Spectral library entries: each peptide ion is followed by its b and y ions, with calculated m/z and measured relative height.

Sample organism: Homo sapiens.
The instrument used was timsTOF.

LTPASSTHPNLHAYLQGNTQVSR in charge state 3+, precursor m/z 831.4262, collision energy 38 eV
262.151 63 y2
361.219 36 y3
628.823 44 b12(2+)
704.369 100 y6
745.873 18 b14(2+)
761.390 42 y7
795.400 42 b8
849.440 32 y15(2+)
866.444 72 b16(2+)
889.449 8 y8
1002.533 77 y9
1055.525 46 y19(2+)
1091.043 38 y20(2+)
1139.570 58 y21(2+)
1236.633 35 y11
1697.872 25 y15

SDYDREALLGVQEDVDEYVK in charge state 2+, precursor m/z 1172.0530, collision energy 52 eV
481.157 69 b4
538.287 77 y4
637.258 33 b5
653.314 37 y5
752.383 70 y6
766.300 100 b6
837.337 30 b7
950.421 12 b8
996.452 77 y8
1063.505 45 b9
1120.527 64 b10
1476.697 78 b13

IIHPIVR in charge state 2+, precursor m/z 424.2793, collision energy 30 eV
364.234 35 b3
387.271 29 y3
484.324 100 y4
621.383 44 y5
734.467 22 y6

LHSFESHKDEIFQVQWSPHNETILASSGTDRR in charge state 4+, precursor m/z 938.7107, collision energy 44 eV
251.150 100 b2
338.182 57 b3
425.212 51 y8(2+)
485.251 63 b4
605.778 58 b10(2+)
614.293 35 b5
662.320 31 b11(2+)
691.348 48 y6
701.325 34 b6
735.854 82 b12(2+)
827.419 51 y15(2+)
849.417 8 y8
849.418 34 b14(2+)
870.935 61 y16(2+)
913.447 63 b15(2+)
963.974 45 y17(2+)
966.479 6 b8
1028.004 71 y18(2+)
1077.538 46 y19(2+)
1141.567 55 y20(2+)
1323.633 47 b11
1419.719 39 y13

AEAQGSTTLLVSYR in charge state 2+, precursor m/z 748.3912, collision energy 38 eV
425.214 81 y3
457.204 93 b5
524.283 100 y4
637.367 89 y5
746.332 67 b8
750.451 68 y6
851.499 43 y7
952.546 72 y8
1039.578 77 y9
1096.600 77 y10
1224.658 40 y11
1295.695 66 y12